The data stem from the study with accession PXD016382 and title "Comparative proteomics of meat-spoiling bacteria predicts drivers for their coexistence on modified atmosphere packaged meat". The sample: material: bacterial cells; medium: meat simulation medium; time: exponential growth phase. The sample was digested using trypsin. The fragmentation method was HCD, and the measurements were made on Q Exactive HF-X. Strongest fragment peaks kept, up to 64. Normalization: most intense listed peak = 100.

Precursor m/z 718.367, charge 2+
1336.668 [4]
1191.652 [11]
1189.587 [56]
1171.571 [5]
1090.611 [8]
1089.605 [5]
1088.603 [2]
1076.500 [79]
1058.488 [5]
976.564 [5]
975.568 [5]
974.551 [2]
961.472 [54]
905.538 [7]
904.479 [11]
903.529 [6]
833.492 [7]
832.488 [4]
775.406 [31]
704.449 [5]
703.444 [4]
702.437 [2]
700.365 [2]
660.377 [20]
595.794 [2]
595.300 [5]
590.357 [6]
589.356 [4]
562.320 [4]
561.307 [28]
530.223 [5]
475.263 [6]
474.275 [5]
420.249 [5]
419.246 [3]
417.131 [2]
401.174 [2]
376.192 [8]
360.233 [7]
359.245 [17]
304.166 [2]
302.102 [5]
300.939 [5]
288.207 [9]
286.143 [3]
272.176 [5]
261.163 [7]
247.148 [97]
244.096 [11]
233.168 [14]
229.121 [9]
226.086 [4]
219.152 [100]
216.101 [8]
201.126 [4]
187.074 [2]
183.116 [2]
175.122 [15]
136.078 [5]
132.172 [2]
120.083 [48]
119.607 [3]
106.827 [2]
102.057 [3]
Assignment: VFLN[Deamidated]GEDVSDAIR
How sure: almost certain, 99%
Elemental formula: C62H98N16O23 | Share of listed intensity explained: 80% | Cleavages seen: 11 of 12 | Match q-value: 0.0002 | Source protein: Cytidylate kinase (cmk, A0A1D2LVR7) | Taxon: Brochothrix thermosphacta | Precursor neutral mass: 1434.719 Da | Stretches of unproven order: G5-E6
Identified fragments: 102.057 is imm(E) | 120.083 is imm(F) | 175.122 is y1 | 187.074 is int(GE) | 201.126 is int(LN[Deamidated]-CO) | 219.152 is a2 | 229.121 is int(LN[Deamidated]) | 233.168 is int(FL-CO) | 247.148 is b2 | 261.163 is int(FL) | 286.143 is int(LN[Deamidated]G) | 288.207 is y2 | 302.102 is int(N[Deamidated]GE) | 359.245 is y3 | 360.233 is b3 | 376.192 is int(FLN[Deamidated]) | 401.174 is int(GEDV) | 417.131 is int(N[Deamidated]GED) | 474.275 is y4 | 475.263 is b4 | 561.307 is y5 | 595.300 is y11++ | 660.377 is y6 | 775.406 is y7 | 961.472 is y9 | 1058.488 is y10-H2O | 1076.500 is y10 | 1171.571 is y11-H2O | 1189.587 is y11 | 1336.668 is y12